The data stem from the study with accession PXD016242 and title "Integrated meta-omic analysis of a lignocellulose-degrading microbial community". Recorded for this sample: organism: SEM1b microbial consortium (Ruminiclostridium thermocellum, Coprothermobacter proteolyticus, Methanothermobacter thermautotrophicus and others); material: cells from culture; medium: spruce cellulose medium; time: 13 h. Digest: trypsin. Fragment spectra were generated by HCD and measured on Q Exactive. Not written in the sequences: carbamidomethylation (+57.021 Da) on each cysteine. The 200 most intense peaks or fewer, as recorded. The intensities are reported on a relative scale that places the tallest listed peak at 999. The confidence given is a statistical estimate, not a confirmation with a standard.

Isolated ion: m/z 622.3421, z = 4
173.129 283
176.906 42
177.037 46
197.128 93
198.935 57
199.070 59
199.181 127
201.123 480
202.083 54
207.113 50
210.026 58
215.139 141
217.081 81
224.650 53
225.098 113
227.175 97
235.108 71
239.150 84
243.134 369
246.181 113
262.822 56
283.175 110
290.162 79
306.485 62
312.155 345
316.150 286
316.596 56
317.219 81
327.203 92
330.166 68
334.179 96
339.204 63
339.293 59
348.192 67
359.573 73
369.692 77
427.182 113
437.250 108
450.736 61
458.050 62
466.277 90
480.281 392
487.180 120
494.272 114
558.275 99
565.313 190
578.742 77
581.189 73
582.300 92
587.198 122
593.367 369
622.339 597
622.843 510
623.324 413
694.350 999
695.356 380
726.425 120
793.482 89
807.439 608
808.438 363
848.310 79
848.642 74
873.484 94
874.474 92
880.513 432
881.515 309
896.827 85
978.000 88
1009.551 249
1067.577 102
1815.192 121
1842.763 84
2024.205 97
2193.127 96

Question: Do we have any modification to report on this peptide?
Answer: Nope.

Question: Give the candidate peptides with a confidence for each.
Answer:
1. HSLVGAEILESLDIESSIIYAVK (99%)

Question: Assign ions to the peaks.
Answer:
246.181 y2
317.219 y3
480.281 y4
593.367 y5
793.482 y7
880.513 y8
1009.551 y9
225.098 b2
437.250 b4
494.272 b5
565.313 b6
694.350 b7
807.439 b8
466.277 a5
622.339 prec 4+
312.155 internal-LES-H2O
316.150 internal-SLD
330.166 internal-LES
348.192 internal-IYA
695.356 b7 iso1
808.438 b8 iso1
881.515 y8 iso1

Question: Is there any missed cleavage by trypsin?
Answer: No missed cleavages.

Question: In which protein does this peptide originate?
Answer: Metal dependent phosphohydrolase (Cthe_0145, A3DBQ7, Acetivibrio thermocellus), residues 65 to 87.